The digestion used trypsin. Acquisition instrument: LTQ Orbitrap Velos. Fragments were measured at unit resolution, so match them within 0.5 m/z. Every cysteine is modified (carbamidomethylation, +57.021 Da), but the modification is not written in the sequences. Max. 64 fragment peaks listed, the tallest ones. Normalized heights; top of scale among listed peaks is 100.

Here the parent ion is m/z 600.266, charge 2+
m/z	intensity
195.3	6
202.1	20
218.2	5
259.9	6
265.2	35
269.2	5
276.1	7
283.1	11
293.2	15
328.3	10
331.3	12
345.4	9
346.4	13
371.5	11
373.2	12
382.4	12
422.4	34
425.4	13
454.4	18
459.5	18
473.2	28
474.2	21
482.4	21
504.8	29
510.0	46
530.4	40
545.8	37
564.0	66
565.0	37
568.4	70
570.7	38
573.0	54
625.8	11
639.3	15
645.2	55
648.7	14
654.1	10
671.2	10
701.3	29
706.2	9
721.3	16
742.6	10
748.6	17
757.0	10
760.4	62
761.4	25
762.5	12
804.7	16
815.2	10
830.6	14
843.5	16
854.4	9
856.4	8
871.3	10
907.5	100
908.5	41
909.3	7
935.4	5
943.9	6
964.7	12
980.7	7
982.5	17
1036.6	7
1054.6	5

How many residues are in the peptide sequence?
Residue count: 10.

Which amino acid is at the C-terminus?
K, that is, lysine.

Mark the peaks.
y2 at 218.2; y3 at 346.4; y4 at 459.5; y5 at 530.4; y6 at 645.2; y7 at 760.4; y8 at 907.5; y8++ at 454.4; b2 at 293.2; b7 at 854.4; b8 at 982.5; y3-H2O at 328.3; b2-NH3 at 276.1; b3-H2O at 422.4; a2 at 265.2; y7 iso1 at 761.4; y8 iso1 at 908.5

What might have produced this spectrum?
{"YEM(ox)DDALQAK": "99%"}

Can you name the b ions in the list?
b2, b7 and b8.

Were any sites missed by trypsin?
No site was missed.

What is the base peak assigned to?
m/z 907.5 = y8; the last 8 residues (MDDALQAK), charge 1+.